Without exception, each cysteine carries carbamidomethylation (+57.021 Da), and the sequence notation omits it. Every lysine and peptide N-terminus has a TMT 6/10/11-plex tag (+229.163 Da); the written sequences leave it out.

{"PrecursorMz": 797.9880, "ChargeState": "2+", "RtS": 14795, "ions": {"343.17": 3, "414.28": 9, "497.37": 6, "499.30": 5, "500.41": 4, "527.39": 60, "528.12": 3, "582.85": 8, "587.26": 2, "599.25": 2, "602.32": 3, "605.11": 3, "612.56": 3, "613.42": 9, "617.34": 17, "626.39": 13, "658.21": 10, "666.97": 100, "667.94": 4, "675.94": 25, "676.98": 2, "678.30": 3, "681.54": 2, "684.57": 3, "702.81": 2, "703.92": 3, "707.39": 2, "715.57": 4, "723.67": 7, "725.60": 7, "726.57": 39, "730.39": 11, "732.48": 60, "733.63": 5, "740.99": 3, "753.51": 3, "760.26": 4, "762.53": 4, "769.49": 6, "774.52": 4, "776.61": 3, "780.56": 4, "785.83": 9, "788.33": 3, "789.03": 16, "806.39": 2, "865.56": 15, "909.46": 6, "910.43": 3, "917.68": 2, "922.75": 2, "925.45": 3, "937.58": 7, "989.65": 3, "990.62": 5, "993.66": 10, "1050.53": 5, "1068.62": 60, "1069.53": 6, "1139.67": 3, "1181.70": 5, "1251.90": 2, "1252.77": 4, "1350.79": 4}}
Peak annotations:
b1 343.17
b2 414.28
a3 499.30
b3 527.39
y6 602.32
b5 681.54
y8 730.39
b6-H2O 776.61
p-H2O++ 789.03
b7 865.56
b9 993.66
y12 1068.62
y12 13C 1069.53
y13 1181.70
y14 1252.77
b13 1350.79
Proposed sequence: IAIPGLAGAGNSVLL
Match probability: 99%
Close rivals: none close
Modified residues: only the fixed ones; Molecular formula: C70[13C]4H128N17[15N]O20; Monoisotopic mass: 1593.9657 Da; Mass error: -2.7 ppm; Bonds covered: 7 of 14; Protein match: Polypyrimidine tract-binding protein 1 (Ptbp1, Q00438); Precursor neutral mass: 1593.961 Da; Specificity: one end was not made by the enzyme; Order not fixed by the main ion series: P4-G5, L6-A7, G8-A9, G10-V13

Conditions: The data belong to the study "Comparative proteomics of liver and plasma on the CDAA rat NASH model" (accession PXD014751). The sample analysed here came from Rattus norvegicus. Recorded for this sample: strain: Han Wistar (RjHan:WI); time: 12 weeks on diet; diet: CDAA and CSAA animals mixed in one TMT plex. Digest: trypsin. For these measurements the instrument was Orbitrap Fusion Lumos and fragmentation was done by CID. Fragment m/z values are accurate only to about 0.5.